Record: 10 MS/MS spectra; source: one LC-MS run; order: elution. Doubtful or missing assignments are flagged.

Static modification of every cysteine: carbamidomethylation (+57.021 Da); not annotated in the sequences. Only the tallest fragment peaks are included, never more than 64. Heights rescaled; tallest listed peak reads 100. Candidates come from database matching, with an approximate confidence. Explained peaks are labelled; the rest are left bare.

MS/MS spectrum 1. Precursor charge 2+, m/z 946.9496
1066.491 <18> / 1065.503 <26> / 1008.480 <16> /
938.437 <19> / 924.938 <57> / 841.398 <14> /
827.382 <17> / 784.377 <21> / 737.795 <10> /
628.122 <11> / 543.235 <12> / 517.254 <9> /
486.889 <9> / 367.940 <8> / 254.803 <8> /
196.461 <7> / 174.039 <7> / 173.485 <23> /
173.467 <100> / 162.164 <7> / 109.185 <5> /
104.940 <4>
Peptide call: unknown
Observed mass: 1891.885 Da

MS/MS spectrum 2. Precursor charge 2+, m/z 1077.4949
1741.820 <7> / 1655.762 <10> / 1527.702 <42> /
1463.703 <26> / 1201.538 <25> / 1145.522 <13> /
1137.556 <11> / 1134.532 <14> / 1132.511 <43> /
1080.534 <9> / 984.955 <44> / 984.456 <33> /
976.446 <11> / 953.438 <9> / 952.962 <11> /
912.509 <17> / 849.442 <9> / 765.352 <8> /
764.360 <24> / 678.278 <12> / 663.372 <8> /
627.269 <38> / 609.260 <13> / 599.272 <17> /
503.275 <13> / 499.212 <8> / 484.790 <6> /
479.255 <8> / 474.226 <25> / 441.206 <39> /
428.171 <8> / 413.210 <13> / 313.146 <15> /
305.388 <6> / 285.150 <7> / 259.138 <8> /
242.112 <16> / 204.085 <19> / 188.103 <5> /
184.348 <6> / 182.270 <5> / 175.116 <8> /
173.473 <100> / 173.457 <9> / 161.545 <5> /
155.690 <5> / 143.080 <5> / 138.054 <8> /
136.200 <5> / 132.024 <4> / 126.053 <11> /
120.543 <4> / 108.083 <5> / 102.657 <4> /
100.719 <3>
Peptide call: unknown
Observed mass: 2152.975 Da

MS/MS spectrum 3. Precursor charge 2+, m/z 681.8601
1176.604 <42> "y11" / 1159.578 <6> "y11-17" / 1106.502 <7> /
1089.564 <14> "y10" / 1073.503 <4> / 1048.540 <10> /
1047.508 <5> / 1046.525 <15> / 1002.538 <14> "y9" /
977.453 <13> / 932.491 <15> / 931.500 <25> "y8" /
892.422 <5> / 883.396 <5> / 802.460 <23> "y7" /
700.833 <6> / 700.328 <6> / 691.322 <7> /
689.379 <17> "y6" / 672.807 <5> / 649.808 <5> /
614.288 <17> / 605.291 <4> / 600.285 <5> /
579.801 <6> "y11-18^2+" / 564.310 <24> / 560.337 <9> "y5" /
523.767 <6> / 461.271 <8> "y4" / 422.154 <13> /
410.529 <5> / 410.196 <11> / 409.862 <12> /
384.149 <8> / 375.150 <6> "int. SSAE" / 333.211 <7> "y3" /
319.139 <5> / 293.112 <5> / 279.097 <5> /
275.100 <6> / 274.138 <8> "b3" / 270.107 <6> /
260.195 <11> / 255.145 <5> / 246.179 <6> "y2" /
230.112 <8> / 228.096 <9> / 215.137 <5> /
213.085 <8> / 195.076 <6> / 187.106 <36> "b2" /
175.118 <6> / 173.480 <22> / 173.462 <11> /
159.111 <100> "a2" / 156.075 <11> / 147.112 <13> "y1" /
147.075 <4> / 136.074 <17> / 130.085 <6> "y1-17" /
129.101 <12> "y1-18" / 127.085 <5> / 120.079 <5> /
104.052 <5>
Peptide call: SVSSAEIEVQSVK
Reliability: 99%
Observed mass: 1361.706 Da

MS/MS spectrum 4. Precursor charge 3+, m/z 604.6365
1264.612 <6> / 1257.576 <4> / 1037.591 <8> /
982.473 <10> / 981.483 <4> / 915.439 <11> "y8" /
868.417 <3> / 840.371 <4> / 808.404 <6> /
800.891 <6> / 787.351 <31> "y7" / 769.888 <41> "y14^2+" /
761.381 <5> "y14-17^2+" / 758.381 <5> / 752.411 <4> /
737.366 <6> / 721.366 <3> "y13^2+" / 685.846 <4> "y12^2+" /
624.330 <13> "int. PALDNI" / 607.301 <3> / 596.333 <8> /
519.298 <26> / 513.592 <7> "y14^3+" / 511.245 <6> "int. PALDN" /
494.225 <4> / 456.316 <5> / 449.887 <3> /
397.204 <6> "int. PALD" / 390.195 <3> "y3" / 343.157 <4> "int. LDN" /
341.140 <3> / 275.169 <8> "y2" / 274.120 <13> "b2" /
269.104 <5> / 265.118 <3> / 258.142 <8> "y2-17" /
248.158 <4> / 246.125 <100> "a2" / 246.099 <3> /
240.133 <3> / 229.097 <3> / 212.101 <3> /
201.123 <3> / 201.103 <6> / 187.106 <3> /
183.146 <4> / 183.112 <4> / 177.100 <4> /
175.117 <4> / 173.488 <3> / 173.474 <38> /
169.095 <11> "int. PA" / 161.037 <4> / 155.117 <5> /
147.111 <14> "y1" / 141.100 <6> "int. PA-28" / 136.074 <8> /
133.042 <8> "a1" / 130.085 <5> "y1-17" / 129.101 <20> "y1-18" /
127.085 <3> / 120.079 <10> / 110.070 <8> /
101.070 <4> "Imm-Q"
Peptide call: CIPALDNIKPANDDQK
Reliability: 99%
Observed mass: 1810.888 Da

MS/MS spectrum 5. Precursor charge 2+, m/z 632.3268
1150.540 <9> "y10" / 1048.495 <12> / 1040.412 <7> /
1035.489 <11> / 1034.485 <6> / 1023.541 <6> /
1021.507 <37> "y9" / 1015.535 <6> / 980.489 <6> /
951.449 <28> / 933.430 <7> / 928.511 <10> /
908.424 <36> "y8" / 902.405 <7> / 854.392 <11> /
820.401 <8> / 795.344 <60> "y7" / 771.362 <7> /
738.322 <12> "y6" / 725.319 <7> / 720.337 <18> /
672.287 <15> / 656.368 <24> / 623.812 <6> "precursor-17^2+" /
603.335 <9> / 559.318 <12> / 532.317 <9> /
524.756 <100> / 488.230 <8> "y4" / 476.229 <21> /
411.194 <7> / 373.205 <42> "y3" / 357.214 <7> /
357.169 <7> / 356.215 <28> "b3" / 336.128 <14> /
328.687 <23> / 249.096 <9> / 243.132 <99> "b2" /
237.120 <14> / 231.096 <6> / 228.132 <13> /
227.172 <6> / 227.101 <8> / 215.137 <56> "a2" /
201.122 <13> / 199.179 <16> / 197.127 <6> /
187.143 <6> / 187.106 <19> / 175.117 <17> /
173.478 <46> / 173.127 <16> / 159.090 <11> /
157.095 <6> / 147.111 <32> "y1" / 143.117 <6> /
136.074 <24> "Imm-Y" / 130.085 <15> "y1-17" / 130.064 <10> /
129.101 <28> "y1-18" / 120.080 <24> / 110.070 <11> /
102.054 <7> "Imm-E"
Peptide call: IELLGSYDPEK
Reliability: 99%
Observed mass: 1262.639 Da

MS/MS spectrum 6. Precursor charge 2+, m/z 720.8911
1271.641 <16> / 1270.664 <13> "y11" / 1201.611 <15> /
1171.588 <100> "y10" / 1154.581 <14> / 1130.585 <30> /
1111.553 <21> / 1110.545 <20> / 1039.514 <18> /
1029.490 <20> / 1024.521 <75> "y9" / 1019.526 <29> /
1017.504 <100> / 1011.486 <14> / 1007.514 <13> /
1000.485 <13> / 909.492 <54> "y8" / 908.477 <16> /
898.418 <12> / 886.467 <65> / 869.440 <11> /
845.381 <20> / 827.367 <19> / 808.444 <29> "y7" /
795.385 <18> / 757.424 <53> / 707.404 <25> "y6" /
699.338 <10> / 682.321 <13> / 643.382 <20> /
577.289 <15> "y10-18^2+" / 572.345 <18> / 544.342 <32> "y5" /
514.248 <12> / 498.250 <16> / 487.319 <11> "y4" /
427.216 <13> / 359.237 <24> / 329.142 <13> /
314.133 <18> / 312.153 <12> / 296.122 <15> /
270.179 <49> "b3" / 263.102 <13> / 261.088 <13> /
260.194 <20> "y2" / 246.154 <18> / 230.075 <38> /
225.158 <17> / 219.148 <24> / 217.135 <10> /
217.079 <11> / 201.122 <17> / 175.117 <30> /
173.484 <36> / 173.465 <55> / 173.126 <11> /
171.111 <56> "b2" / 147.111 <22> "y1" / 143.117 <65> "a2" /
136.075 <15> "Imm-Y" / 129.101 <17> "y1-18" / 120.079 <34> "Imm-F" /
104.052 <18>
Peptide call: GLVFDTTYGNLLK
Reliability: 99%
Observed mass: 1439.768 Da

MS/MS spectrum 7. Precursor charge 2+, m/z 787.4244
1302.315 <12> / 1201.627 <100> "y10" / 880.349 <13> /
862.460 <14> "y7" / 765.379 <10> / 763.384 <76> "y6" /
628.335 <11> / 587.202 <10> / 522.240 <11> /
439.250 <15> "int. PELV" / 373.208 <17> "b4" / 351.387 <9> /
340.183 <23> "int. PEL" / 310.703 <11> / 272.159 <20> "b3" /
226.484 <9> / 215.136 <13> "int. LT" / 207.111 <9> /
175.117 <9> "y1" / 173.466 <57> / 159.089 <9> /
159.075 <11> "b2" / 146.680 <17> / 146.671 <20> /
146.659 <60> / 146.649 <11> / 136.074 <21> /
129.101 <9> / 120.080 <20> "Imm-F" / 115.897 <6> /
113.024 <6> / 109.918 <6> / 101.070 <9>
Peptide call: SALTPELVPALCFR
Reliability: 90%
Observed mass: 1572.834 Da

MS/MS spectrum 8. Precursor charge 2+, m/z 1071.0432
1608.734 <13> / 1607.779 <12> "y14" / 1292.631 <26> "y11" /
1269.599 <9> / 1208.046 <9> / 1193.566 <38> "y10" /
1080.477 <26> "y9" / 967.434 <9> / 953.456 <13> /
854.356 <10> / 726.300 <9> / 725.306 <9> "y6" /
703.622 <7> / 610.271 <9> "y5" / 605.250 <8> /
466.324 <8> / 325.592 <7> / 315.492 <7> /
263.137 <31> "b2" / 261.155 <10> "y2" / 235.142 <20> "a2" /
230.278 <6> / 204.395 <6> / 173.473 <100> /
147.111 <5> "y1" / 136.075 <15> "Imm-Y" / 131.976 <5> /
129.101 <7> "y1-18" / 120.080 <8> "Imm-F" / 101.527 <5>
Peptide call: VYLSADSLVLNLQDDSFNK
Reliability: 90%
Observed mass: 2140.072 Da

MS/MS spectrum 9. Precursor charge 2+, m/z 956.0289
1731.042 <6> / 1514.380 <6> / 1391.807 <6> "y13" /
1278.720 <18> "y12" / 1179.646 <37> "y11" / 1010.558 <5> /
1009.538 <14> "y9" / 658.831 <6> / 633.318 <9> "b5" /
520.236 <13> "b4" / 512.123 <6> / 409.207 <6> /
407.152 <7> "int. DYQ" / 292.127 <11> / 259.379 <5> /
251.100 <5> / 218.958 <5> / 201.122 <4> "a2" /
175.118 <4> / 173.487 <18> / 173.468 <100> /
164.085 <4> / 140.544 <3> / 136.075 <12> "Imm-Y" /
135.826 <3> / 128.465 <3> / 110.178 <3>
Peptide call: LDYQLVGITDGYLSLLK
Reliability: 90%
Observed mass: 1910.043 Da

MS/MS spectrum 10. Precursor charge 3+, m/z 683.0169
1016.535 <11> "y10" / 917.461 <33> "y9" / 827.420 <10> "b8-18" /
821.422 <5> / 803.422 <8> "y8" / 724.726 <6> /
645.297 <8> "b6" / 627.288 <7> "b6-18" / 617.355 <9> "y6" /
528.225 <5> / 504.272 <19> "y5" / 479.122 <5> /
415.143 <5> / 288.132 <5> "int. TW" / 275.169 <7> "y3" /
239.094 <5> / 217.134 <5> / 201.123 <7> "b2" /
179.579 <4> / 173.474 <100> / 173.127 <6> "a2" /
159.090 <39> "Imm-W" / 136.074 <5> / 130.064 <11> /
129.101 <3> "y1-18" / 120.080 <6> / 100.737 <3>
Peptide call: VTDDTIVTWVNDALTQAGK
Reliability: 90%
Observed mass: 2046.029 Da

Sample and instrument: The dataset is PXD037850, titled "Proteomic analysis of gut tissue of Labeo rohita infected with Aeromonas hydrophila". Sample source (organism): Labeo rohita. Proteomic comparison of intestine tissue of Labeo rohita (rohu) infected with Aeromonas hydrophila versus PBS-injected controls, sampled 48 hours after challenge. Label-free discovery proteomics on four pooled samples per group, with targeted SRM validation. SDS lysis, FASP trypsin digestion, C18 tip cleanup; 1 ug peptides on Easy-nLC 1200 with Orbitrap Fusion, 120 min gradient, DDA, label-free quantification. Proteins were proteolysed with trypsin. Precursors were fragmented using HCD; instrument: Orbitrap Fusion.